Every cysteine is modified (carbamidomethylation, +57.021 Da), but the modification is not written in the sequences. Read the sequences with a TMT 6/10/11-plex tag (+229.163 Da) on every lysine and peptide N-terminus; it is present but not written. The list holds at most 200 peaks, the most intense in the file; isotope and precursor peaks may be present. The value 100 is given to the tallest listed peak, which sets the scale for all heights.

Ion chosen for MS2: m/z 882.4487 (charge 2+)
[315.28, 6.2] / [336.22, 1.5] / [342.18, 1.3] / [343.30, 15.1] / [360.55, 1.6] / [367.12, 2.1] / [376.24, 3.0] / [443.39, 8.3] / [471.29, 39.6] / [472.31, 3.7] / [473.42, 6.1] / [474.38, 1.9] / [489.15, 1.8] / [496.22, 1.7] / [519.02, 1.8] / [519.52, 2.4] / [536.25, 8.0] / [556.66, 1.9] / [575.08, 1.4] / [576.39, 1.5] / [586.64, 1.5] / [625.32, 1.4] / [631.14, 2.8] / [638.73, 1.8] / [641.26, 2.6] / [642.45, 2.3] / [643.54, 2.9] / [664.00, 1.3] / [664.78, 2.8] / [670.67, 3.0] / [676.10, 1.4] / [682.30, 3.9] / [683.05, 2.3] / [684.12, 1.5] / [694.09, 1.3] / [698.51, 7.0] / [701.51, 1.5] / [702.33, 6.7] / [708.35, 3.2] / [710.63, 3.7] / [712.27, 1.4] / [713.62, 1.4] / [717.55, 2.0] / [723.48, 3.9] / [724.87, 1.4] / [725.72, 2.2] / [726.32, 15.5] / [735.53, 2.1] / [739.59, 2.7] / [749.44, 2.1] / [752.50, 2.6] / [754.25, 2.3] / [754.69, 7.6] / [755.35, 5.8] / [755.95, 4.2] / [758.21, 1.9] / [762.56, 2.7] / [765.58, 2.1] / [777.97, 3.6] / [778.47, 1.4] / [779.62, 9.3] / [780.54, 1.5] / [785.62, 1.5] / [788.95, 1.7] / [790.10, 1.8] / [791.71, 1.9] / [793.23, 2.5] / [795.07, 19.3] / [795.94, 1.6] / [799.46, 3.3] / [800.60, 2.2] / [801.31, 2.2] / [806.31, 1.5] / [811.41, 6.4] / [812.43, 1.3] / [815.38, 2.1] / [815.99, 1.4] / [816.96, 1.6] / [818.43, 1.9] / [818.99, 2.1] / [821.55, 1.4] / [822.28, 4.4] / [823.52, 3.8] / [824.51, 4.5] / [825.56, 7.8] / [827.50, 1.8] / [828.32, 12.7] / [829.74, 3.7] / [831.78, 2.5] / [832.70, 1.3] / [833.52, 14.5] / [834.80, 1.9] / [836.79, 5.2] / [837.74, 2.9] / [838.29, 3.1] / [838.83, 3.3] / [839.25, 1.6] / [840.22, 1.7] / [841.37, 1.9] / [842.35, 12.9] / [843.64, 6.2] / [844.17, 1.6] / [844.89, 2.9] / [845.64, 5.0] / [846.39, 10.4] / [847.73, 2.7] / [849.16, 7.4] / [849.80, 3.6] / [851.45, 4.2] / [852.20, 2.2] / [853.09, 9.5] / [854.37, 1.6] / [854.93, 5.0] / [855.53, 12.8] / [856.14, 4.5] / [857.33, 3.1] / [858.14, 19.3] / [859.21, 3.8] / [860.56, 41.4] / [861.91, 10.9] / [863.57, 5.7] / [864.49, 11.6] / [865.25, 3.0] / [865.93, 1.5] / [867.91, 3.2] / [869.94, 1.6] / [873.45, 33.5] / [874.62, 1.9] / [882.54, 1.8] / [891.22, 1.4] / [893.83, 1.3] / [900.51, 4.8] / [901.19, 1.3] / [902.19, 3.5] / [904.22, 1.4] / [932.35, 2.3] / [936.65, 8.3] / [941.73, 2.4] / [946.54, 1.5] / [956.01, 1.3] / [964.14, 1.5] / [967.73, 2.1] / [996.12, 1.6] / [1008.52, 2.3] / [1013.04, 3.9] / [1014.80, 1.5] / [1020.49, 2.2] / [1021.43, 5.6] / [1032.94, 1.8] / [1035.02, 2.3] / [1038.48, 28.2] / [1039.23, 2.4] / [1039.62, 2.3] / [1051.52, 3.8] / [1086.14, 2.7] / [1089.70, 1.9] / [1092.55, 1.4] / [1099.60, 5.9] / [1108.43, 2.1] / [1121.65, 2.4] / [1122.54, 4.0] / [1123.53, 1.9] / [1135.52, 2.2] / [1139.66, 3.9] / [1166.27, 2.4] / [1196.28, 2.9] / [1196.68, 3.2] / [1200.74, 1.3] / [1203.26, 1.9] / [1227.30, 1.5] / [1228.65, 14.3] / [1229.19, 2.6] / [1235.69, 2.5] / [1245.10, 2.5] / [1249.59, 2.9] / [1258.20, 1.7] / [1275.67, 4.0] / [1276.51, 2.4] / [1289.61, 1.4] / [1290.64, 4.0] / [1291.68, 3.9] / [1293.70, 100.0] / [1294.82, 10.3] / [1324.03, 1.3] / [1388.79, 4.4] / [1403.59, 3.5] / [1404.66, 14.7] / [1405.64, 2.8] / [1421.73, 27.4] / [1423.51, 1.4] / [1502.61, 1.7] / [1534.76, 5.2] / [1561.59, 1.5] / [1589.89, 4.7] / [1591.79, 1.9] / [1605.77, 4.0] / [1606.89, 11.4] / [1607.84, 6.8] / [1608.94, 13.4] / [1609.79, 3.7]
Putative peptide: IQPGTPIYECNSR, 99%
PTMs: only the fixed ones
Molecular formula: C73[13C]4H123N20[15N]O24S
Mass error: -2.6 ppm
Protein match: Histone-lysine N-methyltransferase SUV39H2 (Suv39h2, Q9EQQ0)
Position in protein: 287-299
Protein's organism: Mus musculus
Order not fixed by the main ion series: P3-T5, N11-S12
Matched peaks: y11 1293.70, b2 471.29, prec-H2O^2 873.45, y8 1038.48, y12 1421.73, b5 726.32, b1 343.30, y12-NH3 1404.66, b9 1228.65, y6 828.32, y11 iso1 1294.82, a2 443.39, b7 936.65, y4 536.25, a5 698.51, a1 315.28, b8 1099.60, y8-NH3 1021.43, b12 1589.89, b10 1388.79, y9-NH3 1122.54, y11-H2O 1275.67, b6 823.52, b2 iso1 472.31, y12-H2O 1403.59, b5-H2O 708.35, y3 376.24, y12-NH3 iso1 1405.64, y8-H2O 1020.49, y9-NH3 iso1 1123.53

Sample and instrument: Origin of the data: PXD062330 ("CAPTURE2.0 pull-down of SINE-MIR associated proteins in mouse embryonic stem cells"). Organism: Mus musculus. Conditions of this sample: strain: embryonic stem cells; material: cells; extract: CAPTURE2.0 biotin pull-down (biotinylated dCas9 with MIR-targeting sgRNAs). Digestion of the proteins employed trypsin. Instrument = Orbitrap Eclipse; fragmentation = CID. Fragment tolerance: 0.5 m/z.